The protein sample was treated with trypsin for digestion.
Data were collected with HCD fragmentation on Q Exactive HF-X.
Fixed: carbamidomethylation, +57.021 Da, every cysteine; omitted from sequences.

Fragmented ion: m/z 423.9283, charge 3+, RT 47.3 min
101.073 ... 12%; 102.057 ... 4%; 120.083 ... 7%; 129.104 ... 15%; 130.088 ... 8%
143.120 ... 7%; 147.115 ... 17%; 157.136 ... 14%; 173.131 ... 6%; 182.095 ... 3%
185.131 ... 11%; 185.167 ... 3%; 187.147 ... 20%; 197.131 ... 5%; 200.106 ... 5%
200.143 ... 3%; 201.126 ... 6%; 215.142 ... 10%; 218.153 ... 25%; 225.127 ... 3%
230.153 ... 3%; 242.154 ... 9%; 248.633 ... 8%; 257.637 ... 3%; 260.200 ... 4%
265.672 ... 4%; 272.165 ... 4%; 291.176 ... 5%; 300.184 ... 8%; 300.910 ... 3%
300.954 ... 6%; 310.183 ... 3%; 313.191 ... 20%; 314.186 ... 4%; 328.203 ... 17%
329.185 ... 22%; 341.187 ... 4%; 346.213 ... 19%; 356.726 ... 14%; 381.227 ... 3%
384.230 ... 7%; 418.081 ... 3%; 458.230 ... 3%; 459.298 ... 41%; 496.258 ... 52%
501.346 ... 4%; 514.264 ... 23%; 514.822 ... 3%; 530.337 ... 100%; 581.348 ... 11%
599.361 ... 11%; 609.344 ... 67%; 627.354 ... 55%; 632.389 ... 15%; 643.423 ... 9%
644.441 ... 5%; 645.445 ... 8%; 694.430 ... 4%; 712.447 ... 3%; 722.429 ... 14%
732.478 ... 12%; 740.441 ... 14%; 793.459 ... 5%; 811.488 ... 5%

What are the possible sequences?
EIRDLLALQAK, probability 99%

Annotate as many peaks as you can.
mz,ion
147.115,y1
218.153,y2
346.213,y3
459.298,y4
230.153,y4^2
530.337,y5
265.672,y5^2
643.423,y6
514.264,b4
257.637,b4^2
627.354,b5
740.441,b6
129.104,y1-H2O
130.088,y1-NH3
200.143,y2-H2O
201.126,y2-NH3
328.203,y3-H2O
329.185,y3-NH3
225.127,b2-H2O
381.227,b3-H2O
496.258,b4-H2O
248.633,b4-H2O^2
609.344,b5-H2O
722.429,b6-H2O
102.057,a1
215.142,a2
599.361,a5
712.447,a6
157.136,int. LA-CO
185.131,int. LA
200.106,int. QA
242.154,int. LQ
313.191,int. ALQ
384.230,int. ALQA
101.073,immonium Q